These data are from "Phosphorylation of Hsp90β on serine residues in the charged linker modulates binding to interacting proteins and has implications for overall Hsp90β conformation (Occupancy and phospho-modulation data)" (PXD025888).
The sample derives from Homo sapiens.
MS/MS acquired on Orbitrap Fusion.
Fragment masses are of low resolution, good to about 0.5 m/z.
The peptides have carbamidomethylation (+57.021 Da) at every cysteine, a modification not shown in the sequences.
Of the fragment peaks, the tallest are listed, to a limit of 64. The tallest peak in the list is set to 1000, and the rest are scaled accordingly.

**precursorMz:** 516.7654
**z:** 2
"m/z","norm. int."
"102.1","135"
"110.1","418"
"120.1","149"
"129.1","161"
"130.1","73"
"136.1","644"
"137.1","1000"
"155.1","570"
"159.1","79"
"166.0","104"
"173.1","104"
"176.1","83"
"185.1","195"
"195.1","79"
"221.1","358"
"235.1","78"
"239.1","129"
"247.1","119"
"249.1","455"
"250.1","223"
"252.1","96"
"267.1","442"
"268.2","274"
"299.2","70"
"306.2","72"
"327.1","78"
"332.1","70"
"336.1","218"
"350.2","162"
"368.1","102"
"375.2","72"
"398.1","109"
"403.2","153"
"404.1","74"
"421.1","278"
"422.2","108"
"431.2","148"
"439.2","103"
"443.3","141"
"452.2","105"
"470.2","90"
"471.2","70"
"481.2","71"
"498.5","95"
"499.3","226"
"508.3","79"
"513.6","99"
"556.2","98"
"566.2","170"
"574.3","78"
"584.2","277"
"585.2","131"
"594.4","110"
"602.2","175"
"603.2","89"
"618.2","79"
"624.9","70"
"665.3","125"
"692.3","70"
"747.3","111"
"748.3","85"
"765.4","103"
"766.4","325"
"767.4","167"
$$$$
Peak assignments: 155.1 y1 +K(+8), 268.2 y2 +I, 431.2 y3 +Y, 594.4 y4 +Y, 665.3 y5 +A, 766.4 y6 +T, 452.2 y7++ +H, 267.1 b2 +EH, 368.1 b3 +T, 439.2 b4 +A, 602.2 b5 +Y, 765.4 b6 +Y, 137.1 y1-H2O, 249.1 b2-H2O, 350.2 b3-H2O, 421.1 b4-H2O, 584.2 b5-H2O, 747.3 b6-H2O, 239.1 a2, 110.1 imm(H), 136.1 imm(Y), 422.2 b4-H2O 13C, 585.2 b5-H2O 13C, 603.2 b5 13C, 767.4 y6 13C
Proposed peptide: EHTAYYIK(+8)
Confidence: secure
Modifications: a heavy SILAC label on K8; Formula: C42[13C]6H69N9[15N]2O14; Error: -0.5 ppm; Share of listed intensity explained: 59%; Protein: Cytochrome b-c1 complex subunit 1, mitochondrial (UQCRC1, P31930); Position in protein: 127-134; Species: Homo sapiens; Measured neutral mass: 1031.516 Da; Residues the ladder does not order: none